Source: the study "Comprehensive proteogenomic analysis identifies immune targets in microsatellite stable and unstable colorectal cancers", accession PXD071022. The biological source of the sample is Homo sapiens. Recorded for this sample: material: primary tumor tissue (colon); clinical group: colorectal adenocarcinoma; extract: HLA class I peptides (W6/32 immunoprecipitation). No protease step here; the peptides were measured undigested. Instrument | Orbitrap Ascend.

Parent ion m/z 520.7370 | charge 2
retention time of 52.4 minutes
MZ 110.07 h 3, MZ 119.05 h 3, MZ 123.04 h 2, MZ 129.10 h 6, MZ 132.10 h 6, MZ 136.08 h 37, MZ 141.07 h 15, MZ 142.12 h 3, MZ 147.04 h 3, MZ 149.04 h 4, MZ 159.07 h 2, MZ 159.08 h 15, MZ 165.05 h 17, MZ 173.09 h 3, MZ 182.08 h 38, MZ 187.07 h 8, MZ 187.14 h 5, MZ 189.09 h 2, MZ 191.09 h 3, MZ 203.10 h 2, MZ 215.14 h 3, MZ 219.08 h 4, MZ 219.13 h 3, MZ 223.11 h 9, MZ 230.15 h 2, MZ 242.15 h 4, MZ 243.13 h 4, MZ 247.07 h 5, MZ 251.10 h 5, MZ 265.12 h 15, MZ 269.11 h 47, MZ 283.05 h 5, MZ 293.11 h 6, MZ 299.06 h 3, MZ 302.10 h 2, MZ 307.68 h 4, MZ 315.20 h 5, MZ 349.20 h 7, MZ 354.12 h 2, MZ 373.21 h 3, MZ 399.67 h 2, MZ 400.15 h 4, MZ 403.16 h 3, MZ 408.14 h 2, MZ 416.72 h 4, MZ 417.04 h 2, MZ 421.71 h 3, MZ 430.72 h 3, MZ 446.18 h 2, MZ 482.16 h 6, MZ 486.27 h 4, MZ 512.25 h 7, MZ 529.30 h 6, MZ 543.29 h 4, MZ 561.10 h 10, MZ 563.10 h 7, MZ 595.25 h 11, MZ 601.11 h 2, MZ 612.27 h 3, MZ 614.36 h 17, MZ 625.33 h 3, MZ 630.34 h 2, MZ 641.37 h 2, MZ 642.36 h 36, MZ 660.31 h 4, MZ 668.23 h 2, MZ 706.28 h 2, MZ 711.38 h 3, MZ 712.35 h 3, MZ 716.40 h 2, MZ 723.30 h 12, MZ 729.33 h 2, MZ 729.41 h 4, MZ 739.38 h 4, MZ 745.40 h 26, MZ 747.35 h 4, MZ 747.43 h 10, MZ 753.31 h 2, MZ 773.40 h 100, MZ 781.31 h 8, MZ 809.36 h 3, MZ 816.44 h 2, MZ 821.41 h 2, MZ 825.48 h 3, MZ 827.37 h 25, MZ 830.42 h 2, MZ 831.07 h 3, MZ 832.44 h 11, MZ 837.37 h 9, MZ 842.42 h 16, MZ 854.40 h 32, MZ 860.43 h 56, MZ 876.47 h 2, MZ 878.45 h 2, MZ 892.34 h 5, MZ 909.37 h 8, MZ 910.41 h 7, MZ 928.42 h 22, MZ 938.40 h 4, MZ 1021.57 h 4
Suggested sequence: GEDNDHLQL
Confidence: fairly high, 90%
PTMs: none; Precursor mass error: +2.3 ppm; Explained intensity: 13%; Cleavages seen: 6 of 8; Source protein: E3 ubiquitin-protein ligase Praja-2 (PJA2, O43164); Species: Homo sapiens; Precursor neutral mass: 1039.459 Da
Peak labels: {"110.07": "imm(H)", "132.10": "y1", "159.08": "a2", "187.07": "b2", "242.15": "y2-H2O", "243.13": "y2-NH3", "302.10": "b3", "446.18": "b8-H2O++", "625.33": "y5", "668.23": "b6", "739.38": "y6", "753.31": "a7", "781.31": "b7", "837.37": "y7-NH3", "854.40": "y7", "892.34": "b8-NH3", "909.37": "b8"}
Probable second peptide in the scan: LTDRGVMSY, 2+, precursor 521.26. Ions: y1 182.08, b2 215.14, y2 269.11, y3 400.15, b4 486.27, b5 543.29, b6 642.36, y6 712.35, b7 773.40, y7 827.37, b8 860.43, y8 928.42